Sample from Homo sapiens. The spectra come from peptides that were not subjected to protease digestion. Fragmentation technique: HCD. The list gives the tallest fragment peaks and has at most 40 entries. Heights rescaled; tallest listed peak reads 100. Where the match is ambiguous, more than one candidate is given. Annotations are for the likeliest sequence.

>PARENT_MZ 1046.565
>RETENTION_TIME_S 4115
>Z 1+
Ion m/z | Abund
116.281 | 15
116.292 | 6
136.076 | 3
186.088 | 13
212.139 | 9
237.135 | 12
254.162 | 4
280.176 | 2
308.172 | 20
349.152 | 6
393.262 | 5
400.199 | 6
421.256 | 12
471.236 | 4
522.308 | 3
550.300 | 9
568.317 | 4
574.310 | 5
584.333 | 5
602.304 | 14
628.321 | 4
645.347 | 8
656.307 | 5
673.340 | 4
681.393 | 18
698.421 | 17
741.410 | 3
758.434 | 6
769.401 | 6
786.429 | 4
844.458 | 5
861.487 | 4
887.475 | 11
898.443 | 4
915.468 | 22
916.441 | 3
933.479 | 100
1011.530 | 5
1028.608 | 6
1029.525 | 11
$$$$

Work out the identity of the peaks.
- 698.421: y6
- 861.487: y7
- 186.088: b2
- 349.152: b3
- 602.304: b5
- 673.340: b6
- 786.429: b7
- 915.468: b8
- 584.333: y5-NH3
- 681.393: y6-NH3
- 844.458: y7-NH3
- 656.307: b6-NH3
- 769.401: b7-NH3
- 898.443: b8-NH3
- 574.310: a5
- 645.347: a6
- 758.434: a7
- 887.475: a8
- 1029.525: parent-NH3
- 136.076: Y immonium

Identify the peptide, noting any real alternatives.
GQYPRALEL, 99%

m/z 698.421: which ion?
m/z 698.421 = y6; the last 6 residues (PRALEL), charge 1+.